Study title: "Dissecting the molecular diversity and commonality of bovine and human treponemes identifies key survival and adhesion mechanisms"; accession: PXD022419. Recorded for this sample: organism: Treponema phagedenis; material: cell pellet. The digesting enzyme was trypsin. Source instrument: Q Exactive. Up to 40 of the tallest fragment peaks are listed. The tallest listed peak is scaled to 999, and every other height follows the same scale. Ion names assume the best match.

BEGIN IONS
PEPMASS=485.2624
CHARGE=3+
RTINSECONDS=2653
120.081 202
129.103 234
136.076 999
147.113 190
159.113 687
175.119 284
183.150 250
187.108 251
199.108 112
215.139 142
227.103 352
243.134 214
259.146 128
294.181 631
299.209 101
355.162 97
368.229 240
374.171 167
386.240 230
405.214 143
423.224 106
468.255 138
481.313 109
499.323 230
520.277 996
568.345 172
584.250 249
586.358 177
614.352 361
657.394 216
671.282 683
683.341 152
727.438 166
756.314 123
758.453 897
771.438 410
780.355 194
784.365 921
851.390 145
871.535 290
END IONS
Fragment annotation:
- 120.081: imm F
- 129.103: y1-H2O
- 136.076: imm Y
- 147.113: y1
- 199.108: int(PE-CO)
- 227.103: int(PE)
- 294.181: y2
- 299.209: b3
- 368.229: b4-H2O
- 374.171: int(PEF)
- 386.240: b4
- 405.214: y3-H2O
- 423.224: y3
- 481.313: b5-H2O
- 499.323: b5
- 520.277: y4
- 568.345: b6-H2O
- 586.358: b6
- 657.394: b7
- 683.341: y5
- 771.438: b8
- 780.355: y6-NH3
- 851.390: y7-NH3
Best match: KGISLSANYPEFK [firm, 99%]
Modifications: none
Molecular formula: C67H104N16O20
Neutral mass: 1452.765 Da
Residues whose order the peaks leave open: K1-I3